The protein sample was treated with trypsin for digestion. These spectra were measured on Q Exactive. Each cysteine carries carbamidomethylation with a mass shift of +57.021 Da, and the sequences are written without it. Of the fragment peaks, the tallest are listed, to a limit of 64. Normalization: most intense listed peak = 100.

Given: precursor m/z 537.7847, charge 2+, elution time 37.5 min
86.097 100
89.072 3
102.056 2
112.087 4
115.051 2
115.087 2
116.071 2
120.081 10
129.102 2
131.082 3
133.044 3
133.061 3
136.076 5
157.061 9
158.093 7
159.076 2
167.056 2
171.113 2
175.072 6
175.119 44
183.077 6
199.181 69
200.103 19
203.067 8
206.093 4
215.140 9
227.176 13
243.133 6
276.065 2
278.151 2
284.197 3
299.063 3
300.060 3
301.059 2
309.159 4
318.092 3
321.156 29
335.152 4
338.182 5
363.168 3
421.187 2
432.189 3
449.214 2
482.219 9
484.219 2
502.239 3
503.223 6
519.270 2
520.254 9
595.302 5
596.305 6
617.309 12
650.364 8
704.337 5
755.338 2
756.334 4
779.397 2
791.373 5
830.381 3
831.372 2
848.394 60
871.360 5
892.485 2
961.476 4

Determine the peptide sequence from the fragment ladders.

Precursor at m/z 537.7847 and 2+, hence neutral mass 1073.555 Da.

y series | from C-terminus | start H2O + H+ (19.018):
y1 175.119: +156.101 = R
y3 421.187: +246.068 = tentatively D + M, order unknown
y4 520.254: +99.067 = V
y5 617.309: +97.055 = P
y6 704.337: +87.028 = S
y7 791.373: +87.036 = S
y8 848.394: +57.021 = G
y9 961.476: +113.082 = L/I
Delta mass, final y ion to intact peptide (MH+): 113.09 = L/I

b ions read from the N-terminal end; the starting point is a proton (1.007):
b2 227.176: +226.169 = tentatively L/I + L/I
b3 284.197: +57.021 = G

Combined: LLGSSPV[gap 246.068]R. These steps give only the mass of each gap. L = Leu or Ile.

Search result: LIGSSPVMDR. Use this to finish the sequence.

- MD: calculated 246.067, observed 246.068
Total: 1073.554 Da calculated, 1073.555 Da from the precursor.

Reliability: 0.99
Ions assigned:
86.097	L/I immonium
112.087	R-NH3 immonium
157.061	int. SS-H2O
158.093	y1-NH3
171.113	int. IG
175.072	int. SS
175.119	y1
199.181	a2
227.176	b2
284.197	b3
309.159	y5++
421.187	y3
503.223	y4-NH3
520.254	y4
617.309	y5
704.337	y6
791.373	y7
830.381	y8-H2O
831.372	y8-NH3
848.394	y8
961.476	y9
Probably co-isolated: SDDCLFCR (2+, m/z 536.71): b2 203.067, b3 318.092, y2 335.152, y3 482.219, y4 595.302, y5 755.338